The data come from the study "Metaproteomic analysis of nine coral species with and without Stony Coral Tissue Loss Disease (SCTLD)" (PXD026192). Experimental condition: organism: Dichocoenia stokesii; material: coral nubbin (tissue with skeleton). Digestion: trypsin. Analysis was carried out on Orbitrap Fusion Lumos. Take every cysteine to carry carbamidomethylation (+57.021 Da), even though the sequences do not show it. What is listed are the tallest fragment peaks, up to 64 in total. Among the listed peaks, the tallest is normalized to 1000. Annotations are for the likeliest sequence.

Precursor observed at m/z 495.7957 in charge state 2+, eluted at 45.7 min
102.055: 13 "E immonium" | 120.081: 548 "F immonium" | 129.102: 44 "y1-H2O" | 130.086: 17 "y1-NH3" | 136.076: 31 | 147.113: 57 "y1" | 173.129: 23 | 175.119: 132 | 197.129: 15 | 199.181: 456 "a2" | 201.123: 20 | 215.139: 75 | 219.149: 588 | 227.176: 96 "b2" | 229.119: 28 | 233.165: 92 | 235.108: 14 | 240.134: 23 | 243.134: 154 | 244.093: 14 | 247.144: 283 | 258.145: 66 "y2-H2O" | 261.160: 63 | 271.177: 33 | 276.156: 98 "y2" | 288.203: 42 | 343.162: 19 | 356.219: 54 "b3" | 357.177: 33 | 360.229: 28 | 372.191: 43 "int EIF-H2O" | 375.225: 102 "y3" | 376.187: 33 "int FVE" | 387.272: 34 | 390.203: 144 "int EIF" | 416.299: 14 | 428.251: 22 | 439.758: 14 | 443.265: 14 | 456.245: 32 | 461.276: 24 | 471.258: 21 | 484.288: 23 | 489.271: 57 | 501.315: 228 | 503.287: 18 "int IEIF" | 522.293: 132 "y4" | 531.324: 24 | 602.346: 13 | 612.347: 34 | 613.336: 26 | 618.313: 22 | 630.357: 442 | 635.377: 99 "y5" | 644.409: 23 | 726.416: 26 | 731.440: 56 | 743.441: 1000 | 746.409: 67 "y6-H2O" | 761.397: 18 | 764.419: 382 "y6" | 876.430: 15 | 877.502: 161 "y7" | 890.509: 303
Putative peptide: IIEIFVEK
Probability correct: 0.99
Molecular formula: C48H79N9O13; Mass error: -2.9 ppm; Matched intensity: 39%; Bonds covered: 7 of 7; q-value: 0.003; Observed mass: 989.577 Da
Likely co-fragmented peptide: VFLENVIR (2+, m/z 495.29): 175.119: y1, 247.144: b2, 288.203: y2, 360.229: b3, 387.272: y3, 489.271: b4, 501.315: y4, 630.357: y5, 743.441: y6, 890.509: y7